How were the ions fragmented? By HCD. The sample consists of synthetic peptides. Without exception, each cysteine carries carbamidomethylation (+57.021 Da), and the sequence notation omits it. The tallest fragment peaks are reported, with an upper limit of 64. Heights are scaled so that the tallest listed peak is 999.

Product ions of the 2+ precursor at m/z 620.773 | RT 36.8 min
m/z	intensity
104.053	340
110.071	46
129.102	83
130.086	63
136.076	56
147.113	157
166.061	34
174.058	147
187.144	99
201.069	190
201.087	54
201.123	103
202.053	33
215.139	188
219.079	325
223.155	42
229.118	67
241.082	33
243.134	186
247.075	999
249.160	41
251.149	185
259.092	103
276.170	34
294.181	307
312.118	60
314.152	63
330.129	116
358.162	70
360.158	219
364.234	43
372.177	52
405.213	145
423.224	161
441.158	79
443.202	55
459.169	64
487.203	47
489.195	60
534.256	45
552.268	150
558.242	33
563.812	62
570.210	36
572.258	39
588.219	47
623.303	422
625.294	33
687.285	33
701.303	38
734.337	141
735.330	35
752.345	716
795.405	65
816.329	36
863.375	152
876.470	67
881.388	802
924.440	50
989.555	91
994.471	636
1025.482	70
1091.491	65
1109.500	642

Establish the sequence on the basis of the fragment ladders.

With a charge of 2+, the precursor at m/z 620.773 amounts to 1239.531 Da as a neutral molecule.

The y-ion series, read from the C-terminus, with a start of 19.018 (water plus a proton):
y1 147.113: +128.095 = K
y2 294.181: +147.068 = F
y3 423.224: +129.043 = E
y4 552.268: +129.044 = E
y5 623.303: +71.035 = A
y6 752.345: +129.042 = E
y7 881.388: +129.043 = E
y8 994.471: +113.083 = L/I
y9 1109.500: +115.029 = D
Delta mass, final y ion to intact peptide (MH+): 131.04 = M

b fragments, read from the N-terminus, starting with one proton (1.007):
b2 247.075: +246.068 = a mass that would fit D + M
b3 360.158: +113.083 = L/I

Sequence matched: MDLEEAEEFK (theoretical mass 1239.533 Da). These steps cannot tell L from I.

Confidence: secure, 99%
Fragment annotation:
* 147.113 = y1
* 294.181 = y2
* 423.224 = y3
* 552.268 = y4
* 623.303 = y5
* 752.345 = y6
* 881.388 = y7
* 994.471 = y8
* 1109.500 = y9
* 247.075 = b2
* 360.158 = b3
* 129.102 = y1-H2O
* 130.086 = y1-NH3
* 276.170 = y2-H2O
* 405.213 = y3-H2O
* 534.256 = y4-H2O
* 734.337 = y6-H2O
* 863.375 = y7-H2O
* 1091.491 = y9-H2O
* 219.079 = a2
* 201.087 = internal-EA
* 201.123 = internal-DL-CO
* 215.139 = internal-LE-CO
* 229.118 = internal-DL
* 241.082 = internal-EE-H2O
* 243.134 = internal-LE
* 259.092 = internal-EE
* 312.118 = internal-EEA-H2O
* 330.129 = internal-EEA
* 358.162 = internal-DLE
* 372.177 = internal-LEE
* 459.169 = internal-EEAE
* 487.203 = internal-DLEE
* 104.053 = imm. M